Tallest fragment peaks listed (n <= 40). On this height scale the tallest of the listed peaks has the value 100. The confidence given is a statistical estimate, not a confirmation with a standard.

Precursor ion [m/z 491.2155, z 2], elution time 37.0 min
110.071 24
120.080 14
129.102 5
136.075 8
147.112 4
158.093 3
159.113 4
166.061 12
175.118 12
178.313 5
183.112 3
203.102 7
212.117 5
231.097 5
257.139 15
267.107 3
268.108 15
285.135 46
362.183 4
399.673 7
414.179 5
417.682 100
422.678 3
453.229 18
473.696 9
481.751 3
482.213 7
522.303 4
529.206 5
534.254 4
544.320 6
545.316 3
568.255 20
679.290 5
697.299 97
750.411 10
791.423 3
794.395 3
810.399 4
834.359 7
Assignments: 175.118 (y1) | 453.229 (y3) | 568.255 (y4) | 697.299 (y5) | 834.359 (y6) | 417.682 (y6 2+) | 285.135 (b2) | 414.179 (b3) | 529.206 (b4) | 158.093 (y1-NH3) | 679.290 (y5-H2O) | 257.139 (a2) | 482.213 (precursor-H2O 2+) | 267.107 (HE internal) | 110.071 (immonium H) | 120.080 (immonium F)
Assignment: FHEDFMR
Posterior probability: 99%
Alternative assignments: none in contention
Calculated monoisotopic mass: 980.4174 Da | Error: -1.0 ppm | Explained intensity: 73% | Backbone bonds with an ion: 5 of 6 | Stretches of unproven order: F5-M6

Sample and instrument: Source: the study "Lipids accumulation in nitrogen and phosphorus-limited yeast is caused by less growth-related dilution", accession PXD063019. Species listed for the study: Yarrowia lipolytica and Rhodotorula toruloides. Sample details: strain: IFO0880; material: cells; method: label-free data-dependent acquisition, Orbitrap Fusion Lumos. The proteins underwent trypsin digestion. Precursor fragmentation: HCD.